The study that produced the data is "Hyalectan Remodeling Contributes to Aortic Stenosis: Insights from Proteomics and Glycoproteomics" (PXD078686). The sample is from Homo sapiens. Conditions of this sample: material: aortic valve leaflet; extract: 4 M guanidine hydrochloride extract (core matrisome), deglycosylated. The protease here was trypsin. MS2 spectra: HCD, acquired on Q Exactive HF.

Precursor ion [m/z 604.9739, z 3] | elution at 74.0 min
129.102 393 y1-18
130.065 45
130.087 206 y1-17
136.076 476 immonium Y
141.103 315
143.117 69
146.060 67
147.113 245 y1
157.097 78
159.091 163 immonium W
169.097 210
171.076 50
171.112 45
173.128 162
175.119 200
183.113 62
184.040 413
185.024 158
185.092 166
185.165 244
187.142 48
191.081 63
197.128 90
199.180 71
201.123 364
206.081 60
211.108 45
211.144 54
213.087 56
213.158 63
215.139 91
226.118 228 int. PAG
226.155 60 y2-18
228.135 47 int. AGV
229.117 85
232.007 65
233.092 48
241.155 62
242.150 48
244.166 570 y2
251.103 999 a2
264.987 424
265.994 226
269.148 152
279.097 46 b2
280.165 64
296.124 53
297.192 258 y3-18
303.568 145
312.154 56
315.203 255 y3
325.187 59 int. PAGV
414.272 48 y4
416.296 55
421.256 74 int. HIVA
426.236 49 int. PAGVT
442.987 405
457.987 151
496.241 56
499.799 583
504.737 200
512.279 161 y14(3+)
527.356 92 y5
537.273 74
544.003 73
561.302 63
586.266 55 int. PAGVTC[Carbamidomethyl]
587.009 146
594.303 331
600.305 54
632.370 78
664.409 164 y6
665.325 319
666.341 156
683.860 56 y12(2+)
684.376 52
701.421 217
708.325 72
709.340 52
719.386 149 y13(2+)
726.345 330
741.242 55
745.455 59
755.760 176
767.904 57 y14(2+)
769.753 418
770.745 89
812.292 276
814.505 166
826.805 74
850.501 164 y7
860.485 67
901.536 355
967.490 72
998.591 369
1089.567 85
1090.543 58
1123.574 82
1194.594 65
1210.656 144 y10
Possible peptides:
1. DYPAGVTC[Carbamidomethyl]VWHIVAPK	0.99
Modified residues: carbamidomethylation on C8
Monoisotopic mass: 1811.9029 Da
Error: -1.7 ppm
Bonds covered: 11 of 15
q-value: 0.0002
Protein match: Procollagen C-endopeptidase enhancer 2 (PCOLCE2, Q9UKZ9)
Organism: Homo sapiens
Residues whose order the peaks leave open: D1-Y2, G5-V6, T7-V9
Likely interfering peptide: VLPSIVNEVLK (2+, m/z 605.87): 213.158 (b2), 701.421 (y6), 814.505 (y7), 901.536 (y8), 998.591 (y9)